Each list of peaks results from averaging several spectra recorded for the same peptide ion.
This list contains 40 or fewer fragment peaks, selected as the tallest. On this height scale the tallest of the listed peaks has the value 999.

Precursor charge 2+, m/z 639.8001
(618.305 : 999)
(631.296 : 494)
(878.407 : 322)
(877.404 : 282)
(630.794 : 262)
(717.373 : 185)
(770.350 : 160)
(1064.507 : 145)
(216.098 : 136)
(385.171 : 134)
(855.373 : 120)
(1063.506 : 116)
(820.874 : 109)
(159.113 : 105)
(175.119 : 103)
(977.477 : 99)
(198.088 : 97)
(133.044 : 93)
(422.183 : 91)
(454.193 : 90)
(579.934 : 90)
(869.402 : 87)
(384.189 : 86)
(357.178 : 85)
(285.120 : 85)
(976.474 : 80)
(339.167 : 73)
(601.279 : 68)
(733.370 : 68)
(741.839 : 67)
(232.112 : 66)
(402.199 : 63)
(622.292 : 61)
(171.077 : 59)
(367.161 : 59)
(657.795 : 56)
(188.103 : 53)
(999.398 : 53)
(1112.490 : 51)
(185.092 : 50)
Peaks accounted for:
175.119	y1
422.183	y3
618.305	y5
717.373	y6
877.404	y7
976.474	y8
1063.506	y9
216.098	b2
402.199	b4
601.279	y5-NH3
198.088	b2-H2O
285.120	b3-H2O
384.189	b4-H2O
385.171	b4-NH3
188.103	a2
630.794	precursor-H2O^2+
133.044	imm(C(cam))
1064.507	y9 13C
Candidate peptides:
* QSSVC[+57.0215]VPVSC[+57.0215]R 0.99
PTMs: carbamidomethylation on C5 and carbamidomethylation on C10 | Share of listed intensity explained: 56%

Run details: The biological material was derived from Homo sapiens. Fragmentation was done with HCD.